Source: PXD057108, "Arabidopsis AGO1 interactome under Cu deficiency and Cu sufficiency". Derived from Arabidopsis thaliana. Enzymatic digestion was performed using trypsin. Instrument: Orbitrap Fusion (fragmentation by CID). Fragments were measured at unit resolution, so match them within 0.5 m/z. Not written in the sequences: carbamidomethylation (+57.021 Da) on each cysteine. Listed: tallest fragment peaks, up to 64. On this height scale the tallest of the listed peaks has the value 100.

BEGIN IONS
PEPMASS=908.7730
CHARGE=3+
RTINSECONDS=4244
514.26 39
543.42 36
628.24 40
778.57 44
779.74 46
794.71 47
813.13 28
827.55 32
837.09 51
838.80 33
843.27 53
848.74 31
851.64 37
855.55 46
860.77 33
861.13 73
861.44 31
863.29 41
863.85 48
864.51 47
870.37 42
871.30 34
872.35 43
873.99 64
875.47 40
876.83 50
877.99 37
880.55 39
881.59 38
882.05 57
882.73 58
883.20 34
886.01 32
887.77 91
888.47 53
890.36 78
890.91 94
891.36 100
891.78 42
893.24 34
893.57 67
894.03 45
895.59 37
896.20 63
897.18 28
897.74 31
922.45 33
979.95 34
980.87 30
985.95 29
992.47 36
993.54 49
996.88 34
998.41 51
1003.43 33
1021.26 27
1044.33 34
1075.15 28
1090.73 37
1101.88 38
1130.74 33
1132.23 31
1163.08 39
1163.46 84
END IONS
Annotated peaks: {"514.26": "y4", "628.24": "y5", "888.47": "y7", "1003.43": "y8", "992.47": "b19^2+", "1163.08": "b22^2+", "861.44": "b8 or b17^2+"}
Top hit: EIGSDVFIGANAFNTNADFINNPQR
Confidence: tentative, 60%
Could also be: anything else [tentative, 40%]
Measured neutral mass: 2723.297 Da